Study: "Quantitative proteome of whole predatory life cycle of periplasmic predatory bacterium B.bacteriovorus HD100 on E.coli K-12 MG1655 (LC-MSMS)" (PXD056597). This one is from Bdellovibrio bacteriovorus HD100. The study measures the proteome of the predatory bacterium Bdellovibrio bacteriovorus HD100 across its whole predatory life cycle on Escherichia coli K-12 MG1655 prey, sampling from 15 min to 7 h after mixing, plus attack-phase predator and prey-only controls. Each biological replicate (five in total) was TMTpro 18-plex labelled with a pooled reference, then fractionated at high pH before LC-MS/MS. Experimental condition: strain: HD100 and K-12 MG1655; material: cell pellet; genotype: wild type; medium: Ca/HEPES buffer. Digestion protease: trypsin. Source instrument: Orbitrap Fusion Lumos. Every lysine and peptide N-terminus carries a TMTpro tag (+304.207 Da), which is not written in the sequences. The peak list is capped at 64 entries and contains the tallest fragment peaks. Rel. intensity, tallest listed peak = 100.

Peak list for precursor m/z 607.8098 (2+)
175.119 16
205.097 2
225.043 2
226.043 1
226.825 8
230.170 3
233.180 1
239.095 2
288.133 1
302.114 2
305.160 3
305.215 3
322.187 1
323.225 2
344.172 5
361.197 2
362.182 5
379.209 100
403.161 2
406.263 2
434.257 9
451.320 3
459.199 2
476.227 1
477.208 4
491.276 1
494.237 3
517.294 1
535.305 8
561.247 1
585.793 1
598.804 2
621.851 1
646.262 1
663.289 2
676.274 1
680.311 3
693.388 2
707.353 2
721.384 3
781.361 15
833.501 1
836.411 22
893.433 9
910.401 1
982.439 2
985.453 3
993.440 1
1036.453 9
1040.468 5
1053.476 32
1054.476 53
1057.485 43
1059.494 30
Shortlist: {"ETWDGFR": "99%"}
Formula: C49[13C]7H80N12[15N]2O16
Calculated monoisotopic mass: 1213.6052 Da
Mass error: -0.1 ppm
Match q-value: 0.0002
Protein match: Xaa-Pro aminopeptidase (pepP, Q6MR92)
Precursor neutral mass: 1213.605 Da
Order not fixed by the main ion series: none
Ions assigned:
175.119 16 y1
205.097 2 internal GF
225.043 2 none
226.043 1 none
226.825 8 none
230.170 3 none
233.180 1 none
239.095 2 none
288.133 1 internal TW
302.114 2 internal WD
305.160 3 y2-17
305.215 3 tag ion
322.187 1 y2
323.225 2 none
344.172 5 none
361.197 2 y3-18
362.182 5 y3-17
379.209 100 y3
403.161 2 internal TWD
406.263 2 a1
434.257 9 b1
451.320 3 none
459.199 2 none
476.227 1 y4-18
477.208 4 y4-17
491.276 1 none
494.237 3 y4
517.294 1 b2-18
535.305 8 b2
561.247 1 none
585.793 1 none
598.804 2 parent-18^2
621.851 1 none
646.262 1 none
663.289 2 y5-17
676.274 1 none
680.311 3 y5
693.388 2 a3
707.353 2 none
721.384 3 b3
781.361 15 y6
833.501 1 none
836.411 22 b4
893.433 9 b5
910.401 1 none
982.439 2 none
985.453 3 none
993.440 1 none
1036.453 9 none
1040.468 5 none
1053.476 32 none
1054.476 53 none
1057.485 43 none
1059.494 30 none